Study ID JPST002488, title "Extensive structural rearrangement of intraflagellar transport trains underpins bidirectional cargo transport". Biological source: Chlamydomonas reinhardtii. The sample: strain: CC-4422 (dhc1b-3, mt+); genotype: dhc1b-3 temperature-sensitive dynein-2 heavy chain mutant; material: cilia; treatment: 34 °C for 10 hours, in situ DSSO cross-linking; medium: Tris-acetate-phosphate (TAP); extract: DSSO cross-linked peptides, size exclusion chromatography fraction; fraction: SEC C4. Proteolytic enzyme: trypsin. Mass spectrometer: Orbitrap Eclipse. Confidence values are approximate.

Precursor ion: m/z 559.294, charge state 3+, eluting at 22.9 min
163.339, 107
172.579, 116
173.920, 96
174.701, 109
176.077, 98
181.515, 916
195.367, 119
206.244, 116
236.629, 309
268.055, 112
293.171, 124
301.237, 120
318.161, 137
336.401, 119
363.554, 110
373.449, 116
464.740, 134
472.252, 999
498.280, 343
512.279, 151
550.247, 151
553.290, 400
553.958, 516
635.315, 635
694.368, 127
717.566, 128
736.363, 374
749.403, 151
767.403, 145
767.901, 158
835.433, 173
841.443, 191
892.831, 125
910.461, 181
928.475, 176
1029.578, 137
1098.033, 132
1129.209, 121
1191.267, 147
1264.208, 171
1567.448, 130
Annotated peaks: 472.252 = y4 | 635.315 = y5 | 553.290 = precursor-H2O(3+) | 236.629 = y4(2+) | 910.461 = b9-H2O | 928.475 = b9 | 512.279 = b10-H2O(2+) | 318.161 = y5(2+) | 464.740 = b9(2+)
Likeliest peptide: KVEQAEAATLYPAER
Estimated probability: 0.60
Neutral mass: 1674.860 Da